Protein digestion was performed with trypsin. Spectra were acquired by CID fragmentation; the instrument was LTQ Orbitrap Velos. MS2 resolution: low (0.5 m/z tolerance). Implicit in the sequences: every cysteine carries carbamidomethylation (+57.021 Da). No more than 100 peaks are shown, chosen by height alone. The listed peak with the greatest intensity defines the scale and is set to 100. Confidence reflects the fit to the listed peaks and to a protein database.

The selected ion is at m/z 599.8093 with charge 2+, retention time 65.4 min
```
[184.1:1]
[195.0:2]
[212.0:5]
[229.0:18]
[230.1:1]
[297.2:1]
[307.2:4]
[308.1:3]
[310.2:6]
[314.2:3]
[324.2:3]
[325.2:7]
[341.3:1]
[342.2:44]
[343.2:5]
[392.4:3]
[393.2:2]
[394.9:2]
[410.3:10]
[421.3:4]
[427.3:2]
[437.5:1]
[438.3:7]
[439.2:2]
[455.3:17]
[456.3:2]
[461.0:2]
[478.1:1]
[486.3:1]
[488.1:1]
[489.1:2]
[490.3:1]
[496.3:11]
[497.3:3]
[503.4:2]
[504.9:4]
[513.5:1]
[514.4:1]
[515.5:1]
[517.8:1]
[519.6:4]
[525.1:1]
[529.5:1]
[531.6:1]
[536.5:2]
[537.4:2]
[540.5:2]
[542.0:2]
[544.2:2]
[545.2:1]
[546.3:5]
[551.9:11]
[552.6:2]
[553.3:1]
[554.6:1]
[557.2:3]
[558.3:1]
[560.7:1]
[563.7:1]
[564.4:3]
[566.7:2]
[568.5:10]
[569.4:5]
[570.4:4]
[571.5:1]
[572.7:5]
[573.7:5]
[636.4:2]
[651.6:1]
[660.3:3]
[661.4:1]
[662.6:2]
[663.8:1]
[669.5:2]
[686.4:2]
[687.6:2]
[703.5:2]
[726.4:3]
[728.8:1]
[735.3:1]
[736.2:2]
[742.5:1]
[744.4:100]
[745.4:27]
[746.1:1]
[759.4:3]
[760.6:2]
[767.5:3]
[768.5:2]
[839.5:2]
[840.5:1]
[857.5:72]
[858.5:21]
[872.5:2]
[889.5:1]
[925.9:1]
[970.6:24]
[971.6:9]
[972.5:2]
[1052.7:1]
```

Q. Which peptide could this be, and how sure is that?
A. NNLIFTGEYK (prob. 0.99)

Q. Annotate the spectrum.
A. 212.0 b2-NH3; 229.0 b2; 310.2 y2; 314.2 a3; 324.2 b3-H2O; 325.2 b3-NH3; 342.2 b3; 421.3 y3-H2O; 427.3 a4; 438.3 b4-NH3; 439.2 y3; 455.3 b4; 456.3 b4 M+1; 496.3 y4; 497.3 y4 M+1; 703.5 b6; 726.4 y6-H2O; 744.4 y6; 745.4 y6 M+1; 857.5 y7; 858.5 y7 M+1; 970.6 y8; 971.6 y8 M+1